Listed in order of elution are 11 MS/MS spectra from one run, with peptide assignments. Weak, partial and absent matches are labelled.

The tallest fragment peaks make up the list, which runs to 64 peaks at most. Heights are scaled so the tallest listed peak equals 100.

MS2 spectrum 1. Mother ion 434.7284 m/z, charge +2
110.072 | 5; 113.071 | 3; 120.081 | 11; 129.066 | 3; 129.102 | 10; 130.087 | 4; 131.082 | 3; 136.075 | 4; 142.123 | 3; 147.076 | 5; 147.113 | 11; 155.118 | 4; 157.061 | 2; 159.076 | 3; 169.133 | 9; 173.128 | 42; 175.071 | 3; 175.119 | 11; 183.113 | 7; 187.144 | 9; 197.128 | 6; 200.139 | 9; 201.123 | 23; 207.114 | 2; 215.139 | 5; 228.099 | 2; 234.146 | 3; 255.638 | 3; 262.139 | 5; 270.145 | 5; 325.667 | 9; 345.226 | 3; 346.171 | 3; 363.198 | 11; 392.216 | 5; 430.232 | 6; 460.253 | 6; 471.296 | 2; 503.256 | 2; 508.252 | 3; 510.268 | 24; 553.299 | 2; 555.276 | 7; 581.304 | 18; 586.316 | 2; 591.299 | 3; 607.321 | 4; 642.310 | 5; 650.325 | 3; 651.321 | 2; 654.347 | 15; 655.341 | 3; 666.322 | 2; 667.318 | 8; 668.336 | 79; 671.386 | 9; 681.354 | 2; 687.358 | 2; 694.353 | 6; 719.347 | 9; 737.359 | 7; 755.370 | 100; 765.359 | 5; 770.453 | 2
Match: ISSAFSTR
Confidence: highly likely
Matched intensity: 63% | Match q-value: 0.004 | Observed mass: 867.442 Da | Order taken from the database: S6-T7
Interpreted peaks: y1 at 175.12, y3 at 363.20, y4 at 510.27, y4++ at 255.64, y5 at 581.30, y6 at 668.34, y7 at 755.37, b2 at 201.12, y3-NH3 at 346.17, y6-H2O at 650.33, y6-H2O++ at 325.67, y7-H2O at 737.36, b2-H2O at 183.11, b3-H2O at 270.15, a2 at 173.13, int. SA-CO at 131.08, int. SS-CO at 147.08, int. SS-H2O at 157.06, int. SA at 159.08, int. SS at 175.07, imm(F) at 120.08

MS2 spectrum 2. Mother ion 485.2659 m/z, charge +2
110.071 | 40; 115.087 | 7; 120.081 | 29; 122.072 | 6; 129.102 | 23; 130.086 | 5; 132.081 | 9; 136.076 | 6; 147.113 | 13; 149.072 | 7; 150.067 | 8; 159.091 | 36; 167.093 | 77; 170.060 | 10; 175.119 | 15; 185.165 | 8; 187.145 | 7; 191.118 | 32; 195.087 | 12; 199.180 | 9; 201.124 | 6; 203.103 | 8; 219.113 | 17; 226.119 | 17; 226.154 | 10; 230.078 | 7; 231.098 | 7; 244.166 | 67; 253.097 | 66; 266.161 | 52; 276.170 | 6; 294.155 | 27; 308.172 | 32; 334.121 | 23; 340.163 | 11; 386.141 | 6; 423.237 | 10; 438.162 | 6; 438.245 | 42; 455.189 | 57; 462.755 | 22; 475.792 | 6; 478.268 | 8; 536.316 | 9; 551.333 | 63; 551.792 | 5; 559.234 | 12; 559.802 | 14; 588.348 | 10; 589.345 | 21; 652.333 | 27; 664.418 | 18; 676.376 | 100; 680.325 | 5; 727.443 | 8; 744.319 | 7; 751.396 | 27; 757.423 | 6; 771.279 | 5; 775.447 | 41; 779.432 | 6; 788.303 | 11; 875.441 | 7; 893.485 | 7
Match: no peptide assigned
Observed mass: 968.517 Da
Some peaks fit a peptide that may have been co-isolated: WM[Oxidation]PQNDLLGHPK, charge 3, m/z 484.57; its peaks: y1 at 147.11, y2 at 244.17, b2 at 334.12, y4 at 438.25, y5 at 551.33, b4 at 559.23, y6 at 664.42, b6 at 788.30, y8 at 893.49

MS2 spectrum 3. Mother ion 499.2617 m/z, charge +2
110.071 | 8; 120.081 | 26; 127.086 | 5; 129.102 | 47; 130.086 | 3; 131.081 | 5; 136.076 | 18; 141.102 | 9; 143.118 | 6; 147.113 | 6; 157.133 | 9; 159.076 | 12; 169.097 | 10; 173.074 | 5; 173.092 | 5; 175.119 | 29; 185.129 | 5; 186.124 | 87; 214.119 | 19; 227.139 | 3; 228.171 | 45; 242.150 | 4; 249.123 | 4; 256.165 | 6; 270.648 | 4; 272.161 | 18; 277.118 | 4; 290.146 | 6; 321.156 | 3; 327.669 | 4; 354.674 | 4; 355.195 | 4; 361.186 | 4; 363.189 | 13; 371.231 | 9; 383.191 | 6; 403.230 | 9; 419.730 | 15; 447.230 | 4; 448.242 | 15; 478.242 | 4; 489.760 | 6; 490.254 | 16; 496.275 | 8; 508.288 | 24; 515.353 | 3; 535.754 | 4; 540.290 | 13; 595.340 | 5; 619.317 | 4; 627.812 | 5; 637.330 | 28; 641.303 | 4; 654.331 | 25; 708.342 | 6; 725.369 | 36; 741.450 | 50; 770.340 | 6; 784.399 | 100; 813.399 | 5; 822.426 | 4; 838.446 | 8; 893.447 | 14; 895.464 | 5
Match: NVFEGIYR
Confidence: about even
Observed mass: 996.509 Da
Interpreted peaks: y1 at 175.12, y4 at 508.29, y5 at 637.33, y6 at 784.40, b2 at 214.12, b3 at 361.19, y2-NH3 at 321.16, y5-H2O at 619.32, a2 at 186.12, precursor-H2O++ at 490.25, int. FE-CO at 249.12, int. FE at 277.12, imm(F) at 120.08, imm(Y) at 136.08

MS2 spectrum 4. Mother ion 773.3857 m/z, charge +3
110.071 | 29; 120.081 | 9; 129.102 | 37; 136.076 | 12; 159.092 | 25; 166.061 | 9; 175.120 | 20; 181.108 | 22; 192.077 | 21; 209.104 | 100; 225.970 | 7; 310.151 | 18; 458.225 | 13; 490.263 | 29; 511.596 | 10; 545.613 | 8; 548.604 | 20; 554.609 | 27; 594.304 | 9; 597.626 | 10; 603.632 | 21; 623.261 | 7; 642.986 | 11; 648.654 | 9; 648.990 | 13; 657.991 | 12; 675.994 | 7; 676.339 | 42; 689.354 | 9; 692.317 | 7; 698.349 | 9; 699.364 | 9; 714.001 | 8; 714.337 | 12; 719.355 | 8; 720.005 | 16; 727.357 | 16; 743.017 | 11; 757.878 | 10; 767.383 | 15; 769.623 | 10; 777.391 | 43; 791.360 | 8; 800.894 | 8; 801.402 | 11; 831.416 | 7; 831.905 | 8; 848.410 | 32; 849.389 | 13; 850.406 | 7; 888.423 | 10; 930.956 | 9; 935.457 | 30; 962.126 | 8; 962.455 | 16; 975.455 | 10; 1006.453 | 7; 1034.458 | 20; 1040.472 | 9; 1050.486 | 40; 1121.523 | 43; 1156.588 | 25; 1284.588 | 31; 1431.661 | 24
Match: none found
Observed mass: 2317.135 Da
Some peaks fit a peptide that may have been co-isolated: AHTTGETVVRPVM[Oxidation]HEFYADSATWTVDR, charge 4, m/z 773.87; its peaks: y1 at 175.12, b2 at 209.10, b3 at 310.15, y4 at 490.26, y5 at 676.34, y6 at 777.39, y8 at 935.46, y9 at 1050.49, y10 at 1121.52, y11 at 1284.59, y12 at 1431.66

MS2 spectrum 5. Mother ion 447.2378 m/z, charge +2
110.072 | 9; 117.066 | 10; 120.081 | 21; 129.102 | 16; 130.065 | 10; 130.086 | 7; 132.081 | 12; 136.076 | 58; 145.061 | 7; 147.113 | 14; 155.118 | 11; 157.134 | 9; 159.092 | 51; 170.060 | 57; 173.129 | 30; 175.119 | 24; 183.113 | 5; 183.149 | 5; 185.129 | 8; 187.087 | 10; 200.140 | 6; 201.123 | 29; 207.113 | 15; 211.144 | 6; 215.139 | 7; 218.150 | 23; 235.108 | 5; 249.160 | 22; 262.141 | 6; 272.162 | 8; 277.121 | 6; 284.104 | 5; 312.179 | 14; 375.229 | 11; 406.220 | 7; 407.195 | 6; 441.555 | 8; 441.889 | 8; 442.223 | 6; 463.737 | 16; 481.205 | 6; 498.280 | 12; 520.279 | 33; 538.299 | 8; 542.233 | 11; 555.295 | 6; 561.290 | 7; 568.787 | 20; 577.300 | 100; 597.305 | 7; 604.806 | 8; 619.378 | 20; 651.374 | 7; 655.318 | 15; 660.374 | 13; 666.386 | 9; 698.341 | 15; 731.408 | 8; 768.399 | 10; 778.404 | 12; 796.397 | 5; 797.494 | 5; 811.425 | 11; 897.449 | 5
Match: no confident match
Observed mass: 892.461 Da

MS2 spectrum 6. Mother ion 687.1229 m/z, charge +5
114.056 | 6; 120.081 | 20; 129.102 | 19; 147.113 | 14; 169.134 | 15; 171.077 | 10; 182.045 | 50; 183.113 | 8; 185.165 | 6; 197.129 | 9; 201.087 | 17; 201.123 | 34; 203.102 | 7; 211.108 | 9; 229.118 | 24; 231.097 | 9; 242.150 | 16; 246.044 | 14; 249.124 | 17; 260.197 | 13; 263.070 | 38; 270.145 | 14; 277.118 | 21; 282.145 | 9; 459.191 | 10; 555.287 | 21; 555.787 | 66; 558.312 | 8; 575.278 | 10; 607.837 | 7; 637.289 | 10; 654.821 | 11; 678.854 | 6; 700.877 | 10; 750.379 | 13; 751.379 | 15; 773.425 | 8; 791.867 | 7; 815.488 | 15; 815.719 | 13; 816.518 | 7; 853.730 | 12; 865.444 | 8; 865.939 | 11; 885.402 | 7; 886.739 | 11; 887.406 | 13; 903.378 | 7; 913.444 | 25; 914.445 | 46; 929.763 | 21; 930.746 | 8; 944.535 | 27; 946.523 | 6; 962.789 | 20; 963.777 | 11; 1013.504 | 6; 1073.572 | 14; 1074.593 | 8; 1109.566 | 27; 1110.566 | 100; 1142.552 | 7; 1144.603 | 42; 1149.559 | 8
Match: unassigned
Observed mass: 3430.578 Da
Some peaks fit a peptide that may have been co-isolated: DM[Oxidation]PVYLFEGER, charge 2, m/z 686.32; its peaks: b2 at 263.07, b4 at 459.19, y5 at 637.29, y6 at 750.38, y7 at 913.44, y9 at 1109.57

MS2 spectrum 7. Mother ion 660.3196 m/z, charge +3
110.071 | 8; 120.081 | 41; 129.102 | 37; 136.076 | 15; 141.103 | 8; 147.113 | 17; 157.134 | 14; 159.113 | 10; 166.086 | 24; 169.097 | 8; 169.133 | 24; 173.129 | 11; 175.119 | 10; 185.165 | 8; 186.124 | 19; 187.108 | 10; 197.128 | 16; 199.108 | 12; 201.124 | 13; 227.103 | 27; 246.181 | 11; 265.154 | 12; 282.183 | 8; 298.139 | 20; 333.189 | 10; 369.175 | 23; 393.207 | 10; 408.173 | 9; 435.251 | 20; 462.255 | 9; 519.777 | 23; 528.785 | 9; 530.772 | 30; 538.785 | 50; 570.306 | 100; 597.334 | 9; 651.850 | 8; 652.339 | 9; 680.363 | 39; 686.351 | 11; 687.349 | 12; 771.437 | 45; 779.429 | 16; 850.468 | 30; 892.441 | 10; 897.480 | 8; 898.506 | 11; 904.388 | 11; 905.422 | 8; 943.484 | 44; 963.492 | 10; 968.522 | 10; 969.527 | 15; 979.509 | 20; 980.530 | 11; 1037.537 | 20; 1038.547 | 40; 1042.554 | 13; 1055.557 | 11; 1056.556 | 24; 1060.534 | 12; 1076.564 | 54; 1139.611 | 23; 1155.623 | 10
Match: none found
Observed mass: 1977.937 Da

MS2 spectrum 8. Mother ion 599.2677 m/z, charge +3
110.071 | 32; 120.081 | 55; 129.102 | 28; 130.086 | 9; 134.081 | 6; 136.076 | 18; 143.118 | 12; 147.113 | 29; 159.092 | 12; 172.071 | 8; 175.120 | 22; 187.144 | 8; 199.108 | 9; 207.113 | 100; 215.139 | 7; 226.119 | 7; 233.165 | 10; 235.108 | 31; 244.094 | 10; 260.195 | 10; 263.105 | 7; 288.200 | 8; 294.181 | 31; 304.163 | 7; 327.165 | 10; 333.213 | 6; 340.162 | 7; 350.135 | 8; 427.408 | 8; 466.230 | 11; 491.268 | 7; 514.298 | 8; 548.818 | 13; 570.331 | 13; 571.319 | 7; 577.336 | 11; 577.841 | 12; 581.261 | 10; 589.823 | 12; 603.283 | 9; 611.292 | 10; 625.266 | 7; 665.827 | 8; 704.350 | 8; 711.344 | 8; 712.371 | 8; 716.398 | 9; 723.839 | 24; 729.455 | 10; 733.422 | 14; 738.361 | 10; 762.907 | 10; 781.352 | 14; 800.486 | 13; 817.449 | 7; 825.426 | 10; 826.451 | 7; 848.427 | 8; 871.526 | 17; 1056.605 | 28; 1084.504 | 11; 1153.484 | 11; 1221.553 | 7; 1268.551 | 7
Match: FSDQGTM[Oxidation]DFSGM[Oxidation]SLIK
Confidence: about even
Observed mass: 1794.781 Da
Interpreted peaks: y1 at 147.11, y2 at 260.20, y3++ at 187.14, y13++ at 723.84, y14++ at 781.35, b2 at 235.11, b3 at 350.14, y1-H2O at 129.10, y1-NH3 at 130.09, a2 at 207.11, imm(F) at 120.08

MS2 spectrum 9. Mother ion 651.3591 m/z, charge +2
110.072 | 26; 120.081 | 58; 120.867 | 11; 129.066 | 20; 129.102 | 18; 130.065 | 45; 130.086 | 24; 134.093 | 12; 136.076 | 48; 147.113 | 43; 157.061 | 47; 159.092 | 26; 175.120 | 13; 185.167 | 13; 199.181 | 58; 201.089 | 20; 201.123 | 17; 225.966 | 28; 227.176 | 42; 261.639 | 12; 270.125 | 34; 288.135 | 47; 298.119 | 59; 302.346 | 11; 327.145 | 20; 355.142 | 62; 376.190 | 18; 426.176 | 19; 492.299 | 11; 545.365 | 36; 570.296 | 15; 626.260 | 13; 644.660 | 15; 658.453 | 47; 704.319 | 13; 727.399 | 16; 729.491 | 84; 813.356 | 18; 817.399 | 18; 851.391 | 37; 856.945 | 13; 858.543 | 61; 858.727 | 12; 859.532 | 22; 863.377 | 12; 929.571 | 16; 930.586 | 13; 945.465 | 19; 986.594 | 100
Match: EWGAEALTALIK
Confidence: almost certain
Matched intensity: 51% | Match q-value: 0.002 | Observed mass: 1300.704 Da | Order taken from the database: E1-W2, A4-E5, T8-I11
Interpreted peaks: y1 at 147.11, y5 at 545.37, y6 at 658.45, y7 at 729.49, y9 at 929.57, y10 at 986.59, y1-H2O at 129.10, y1-NH3 at 130.09, b2-H2O at 298.12, b3-H2O at 355.14, b4-H2O at 426.18, b6-H2O at 626.26, a2 at 288.14, int. GA at 129.07, int. LI-CO at 199.18, int. AE at 201.09, int. LI at 227.18, imm(W) at 159.09

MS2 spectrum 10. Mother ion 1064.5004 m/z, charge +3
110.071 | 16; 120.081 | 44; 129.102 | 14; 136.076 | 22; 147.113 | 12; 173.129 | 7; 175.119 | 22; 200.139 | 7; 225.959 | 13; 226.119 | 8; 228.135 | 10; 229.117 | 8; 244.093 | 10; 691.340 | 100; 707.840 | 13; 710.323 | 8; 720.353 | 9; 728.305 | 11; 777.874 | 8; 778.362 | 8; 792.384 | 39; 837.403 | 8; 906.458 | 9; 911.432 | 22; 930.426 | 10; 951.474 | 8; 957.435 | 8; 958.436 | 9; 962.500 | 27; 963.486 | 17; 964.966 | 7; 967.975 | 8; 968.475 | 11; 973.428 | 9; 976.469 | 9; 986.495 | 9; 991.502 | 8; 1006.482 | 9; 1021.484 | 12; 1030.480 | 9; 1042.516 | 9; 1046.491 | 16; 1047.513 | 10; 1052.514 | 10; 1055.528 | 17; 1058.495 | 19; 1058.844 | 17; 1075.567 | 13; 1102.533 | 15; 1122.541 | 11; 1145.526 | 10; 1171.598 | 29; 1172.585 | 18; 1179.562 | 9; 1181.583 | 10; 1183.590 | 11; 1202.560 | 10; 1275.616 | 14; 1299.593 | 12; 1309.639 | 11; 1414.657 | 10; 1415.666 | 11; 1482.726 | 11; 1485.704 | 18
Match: unassigned
Observed mass: 3190.479 Da

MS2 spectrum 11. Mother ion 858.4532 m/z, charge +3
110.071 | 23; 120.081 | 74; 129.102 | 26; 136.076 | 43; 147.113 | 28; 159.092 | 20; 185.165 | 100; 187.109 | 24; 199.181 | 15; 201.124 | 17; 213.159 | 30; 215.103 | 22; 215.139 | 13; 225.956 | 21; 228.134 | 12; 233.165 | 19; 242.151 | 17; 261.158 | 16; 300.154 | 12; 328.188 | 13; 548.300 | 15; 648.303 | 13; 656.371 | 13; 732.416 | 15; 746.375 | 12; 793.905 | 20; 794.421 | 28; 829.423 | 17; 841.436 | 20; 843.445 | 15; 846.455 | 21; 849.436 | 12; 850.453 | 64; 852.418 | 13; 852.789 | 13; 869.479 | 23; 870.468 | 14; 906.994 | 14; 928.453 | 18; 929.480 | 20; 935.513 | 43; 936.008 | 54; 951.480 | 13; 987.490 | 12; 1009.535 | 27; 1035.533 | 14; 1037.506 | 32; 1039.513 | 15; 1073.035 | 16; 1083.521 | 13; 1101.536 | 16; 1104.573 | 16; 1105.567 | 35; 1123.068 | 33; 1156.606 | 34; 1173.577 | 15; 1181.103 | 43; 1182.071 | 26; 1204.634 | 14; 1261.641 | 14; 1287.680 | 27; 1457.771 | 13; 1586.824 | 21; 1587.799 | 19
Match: unknown
Observed mass: 2572.338 Da

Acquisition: The sample was taken from Scophthalmus maximus. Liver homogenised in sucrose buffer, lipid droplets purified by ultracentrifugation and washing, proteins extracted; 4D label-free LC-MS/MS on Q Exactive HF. Experimental condition: material: liver lipid droplets; time: 48 hours post-injection; treatment: PBS injection (control). Digest: trypsin. Spectra were acquired by HCD fragmentation; the instrument was Q Exactive HF.